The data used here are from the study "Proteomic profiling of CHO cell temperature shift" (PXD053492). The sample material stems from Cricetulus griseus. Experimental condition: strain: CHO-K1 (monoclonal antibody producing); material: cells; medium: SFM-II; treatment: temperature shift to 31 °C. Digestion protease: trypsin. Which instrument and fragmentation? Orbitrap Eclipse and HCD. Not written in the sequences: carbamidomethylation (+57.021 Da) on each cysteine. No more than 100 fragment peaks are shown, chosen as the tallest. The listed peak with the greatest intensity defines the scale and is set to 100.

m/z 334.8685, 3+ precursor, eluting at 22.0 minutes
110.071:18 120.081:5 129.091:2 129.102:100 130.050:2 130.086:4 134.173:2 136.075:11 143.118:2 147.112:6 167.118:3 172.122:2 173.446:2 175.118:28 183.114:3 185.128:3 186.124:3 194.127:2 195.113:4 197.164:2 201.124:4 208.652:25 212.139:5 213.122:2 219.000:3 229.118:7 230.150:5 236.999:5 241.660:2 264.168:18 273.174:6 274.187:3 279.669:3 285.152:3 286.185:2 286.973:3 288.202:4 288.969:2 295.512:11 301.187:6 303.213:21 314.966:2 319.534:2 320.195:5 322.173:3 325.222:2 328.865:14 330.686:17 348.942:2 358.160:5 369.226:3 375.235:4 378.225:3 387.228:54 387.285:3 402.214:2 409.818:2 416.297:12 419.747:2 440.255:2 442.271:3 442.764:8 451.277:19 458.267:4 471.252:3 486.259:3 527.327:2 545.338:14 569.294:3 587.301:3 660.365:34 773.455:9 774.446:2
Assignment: TKLDELKR
Confidence: fairly confident
Other contenders: -
Modified residues: none | Molecular formula: C43H79N13O14 | Calculated mass: 1001.5869 Da | Measured neutral mass: 1001.584 Da | Residues whose order the peaks leave open: none
Marked peaks: 175.118: y_1, 303.213: y_2, 416.297: y_3, 208.652: y_3^2, 545.338: y_4, 273.174: y_4^2, 660.365: y_5, 330.686: y_5^2, 773.455: y_6, 387.228: y_6^2, 451.277: y_7^2, 301.187: y_7^3, 230.150: b_2, 172.122: b_3^2, 587.301: b_5, 286.185: y_2-17, 527.327: y_4-18, 264.168: y_4-18^2, 322.173: y_5-17^2, 378.225: y_6-18^2, 442.271: y_7-18^2, 442.764: y_7-17^2, 212.139: b_2-18, 213.122: b_2-17, 325.222: b_3-18, 440.255: b_4-18, 569.294: b_5-18, 285.152: b_5-18^2, 328.865: prec-18^3, 201.124: int. LD-28, 229.118: int. LD, 358.160: int. LDE, 486.259: int. KLDE